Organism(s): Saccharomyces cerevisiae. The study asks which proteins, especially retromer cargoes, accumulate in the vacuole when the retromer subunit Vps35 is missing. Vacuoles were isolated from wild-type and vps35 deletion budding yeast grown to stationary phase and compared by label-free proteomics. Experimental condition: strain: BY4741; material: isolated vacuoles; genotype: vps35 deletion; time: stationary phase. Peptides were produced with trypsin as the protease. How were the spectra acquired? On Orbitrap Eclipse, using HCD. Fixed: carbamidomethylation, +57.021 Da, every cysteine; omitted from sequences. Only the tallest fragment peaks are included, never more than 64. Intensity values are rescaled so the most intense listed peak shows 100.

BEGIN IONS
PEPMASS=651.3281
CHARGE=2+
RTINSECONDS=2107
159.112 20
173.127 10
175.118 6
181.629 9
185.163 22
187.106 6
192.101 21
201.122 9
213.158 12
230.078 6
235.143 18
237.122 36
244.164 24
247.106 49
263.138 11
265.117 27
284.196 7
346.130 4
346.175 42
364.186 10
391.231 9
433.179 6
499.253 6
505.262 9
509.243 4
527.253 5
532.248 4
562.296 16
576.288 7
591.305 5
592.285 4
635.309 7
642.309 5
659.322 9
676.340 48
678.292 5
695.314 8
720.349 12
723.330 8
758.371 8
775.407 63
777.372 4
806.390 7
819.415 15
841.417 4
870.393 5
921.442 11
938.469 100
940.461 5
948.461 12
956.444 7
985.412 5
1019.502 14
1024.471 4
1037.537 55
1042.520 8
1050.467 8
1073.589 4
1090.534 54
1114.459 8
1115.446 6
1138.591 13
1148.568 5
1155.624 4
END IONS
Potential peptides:
  YTVYVNGNFPK 99%
PTMs: none | Chemical formula: C62H88N14O17 | Cleavages seen: 8 of 10 | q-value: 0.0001 | Source protein: Ectonucleotide pyrophosphatase/phosphodiesterase 1 (NPP1, P25353) | Protein positions: 479-489 | Protein's organism: Saccharomyces cerevisiae
Marked peaks:
- 173.127: int TV-CO
- 201.122: int TV
- 235.143: int VY-CO
- 237.122: a2
- 244.164: y2
- 247.106: b2-H2O
- 263.138: int VY
- 265.117: b2
- 346.175: b3-H2O
- 364.186: b3
- 391.231: y3
- 433.179: int NGNF
- 499.253: a4
- 509.243: b4-H2O
- 527.253: b4
- 562.296: y5
- 676.340: y6
- 723.330: b6-NH3
- 775.407: y7
- 921.442: y8-NH3
- 938.469: y8
- 1037.537: y9
- 1138.591: y10